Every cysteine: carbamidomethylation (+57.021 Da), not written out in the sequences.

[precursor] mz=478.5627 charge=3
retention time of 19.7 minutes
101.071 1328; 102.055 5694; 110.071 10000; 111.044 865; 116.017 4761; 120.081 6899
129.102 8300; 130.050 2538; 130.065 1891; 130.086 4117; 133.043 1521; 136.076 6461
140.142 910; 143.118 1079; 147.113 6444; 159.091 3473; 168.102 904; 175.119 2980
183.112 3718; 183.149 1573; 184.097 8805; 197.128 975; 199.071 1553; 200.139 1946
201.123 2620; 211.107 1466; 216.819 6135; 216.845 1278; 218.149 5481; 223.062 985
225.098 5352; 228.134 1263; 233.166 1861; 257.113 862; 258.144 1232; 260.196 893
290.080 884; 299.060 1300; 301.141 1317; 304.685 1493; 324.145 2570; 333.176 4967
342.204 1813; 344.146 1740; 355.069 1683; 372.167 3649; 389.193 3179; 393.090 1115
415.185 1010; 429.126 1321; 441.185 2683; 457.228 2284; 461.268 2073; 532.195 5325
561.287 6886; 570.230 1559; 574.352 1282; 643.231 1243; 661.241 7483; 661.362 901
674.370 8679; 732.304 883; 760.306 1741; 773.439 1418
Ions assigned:
| m/z | ion |
|---|---|
| 147.113 | y1 |
| 218.149 | y2 |
| 333.176 | y3 |
| 561.287 | y4 |
| 674.370 | y5 |
| 773.439 | y6 |
| 225.098 | b2 |
| 372.167 | b3 |
| 532.195 | b4 |
| 661.241 | b5 |
| 760.306 | b6 |
| 129.102 | y1-H2O |
| 130.086 | y1-NH3 |
| 200.139 | y2-H2O |
| 201.123 | y2-NH3 |
| 643.231 | b5-H2O |
| 290.080 | int CE |
| 342.204 | int LK(+100.02) |
| 344.146 | int K(+100.02)D |
| 457.228 | int LK(+100.02)D |
| 102.055 | imm. E |
| 110.071 | imm. H |
| 120.081 | imm. F |
| 133.043 | imm. C(cam) |
Best candidate: HSFCEVLK(+100.02)DAK
ID confidence: near certain, 99%
PTMs: succinylation on K8
Monoisotopic mass: 1432.6657 Da
Mass error: +0.4 ppm
Intensity explained: 56%
Protein: NADH-ubiquinone oxidoreductase 75 kDa subunit, mitochondrial (Ndufs1, Q91VD9)

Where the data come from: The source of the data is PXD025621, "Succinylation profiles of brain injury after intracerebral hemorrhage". Sampled organism(s): Mus musculus. Conditions of this sample: strain: C57BL/6; material: brain tissue; treatment: sham (saline injection); time: 3 days after surgery; extract: succinyllysine-enriched peptides. Digestion: trypsin. The measurements used Q Exactive HF as the mass spectrometer and HCD for fragmentation.